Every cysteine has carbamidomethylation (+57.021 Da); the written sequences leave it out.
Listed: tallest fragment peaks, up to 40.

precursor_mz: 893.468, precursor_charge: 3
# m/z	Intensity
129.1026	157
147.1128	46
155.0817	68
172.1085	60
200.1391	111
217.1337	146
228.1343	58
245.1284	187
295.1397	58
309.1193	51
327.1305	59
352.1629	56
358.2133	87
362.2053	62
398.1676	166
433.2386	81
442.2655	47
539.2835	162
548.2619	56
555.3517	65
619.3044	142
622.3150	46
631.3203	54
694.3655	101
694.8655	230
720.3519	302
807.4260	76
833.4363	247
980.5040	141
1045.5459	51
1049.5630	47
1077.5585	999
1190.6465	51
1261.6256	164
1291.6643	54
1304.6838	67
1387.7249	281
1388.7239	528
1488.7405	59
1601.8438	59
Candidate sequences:
1) AKIELSSTSQTDINLPFITADASGAK - 99%
PTMs: none
Calculated monoisotopic mass: 2677.3810 Da
Explained intensity: 68%
Bonds covered: 16 of 25
Measured neutral mass: 2677.382 Da
Peak annotations: 129.1026 [y1-18] | 147.1128 [y1] | 200.1391 [b2] | 217.1337 [int PF-28] | 228.1343 [int IN] | 245.1284 [int PF] | 352.1629 [y8-17(2+)] | 358.2133 [int LPF] | 362.2053 [y4] | 433.2386 [y5] | 442.2655 [b4] | 539.2835 [y11(2+)] | 548.2619 [y6] | 555.3517 [b5] | 619.3044 [y7] | 622.3150 [b12-18(2+)] | 631.3203 [b12(2+)] | 720.3519 [y8] | 833.4363 [y9] | 980.5040 [y10] | 1045.5459 [b10] | 1077.5585 [y11] | 1190.6465 [y12] | 1261.6256 [b12] | 1304.6838 [y13] | 1488.7405 [b14] | 1601.8438 [b15]

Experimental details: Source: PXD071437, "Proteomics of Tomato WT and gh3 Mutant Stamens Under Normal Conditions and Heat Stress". Sample species: Solanum lycopersicum. Sample conditions: strain: Micro-Tom; material: stamens from 10 mm floral buds. Peptides were produced with trypsin as the protease. Spectra from Q Exactive.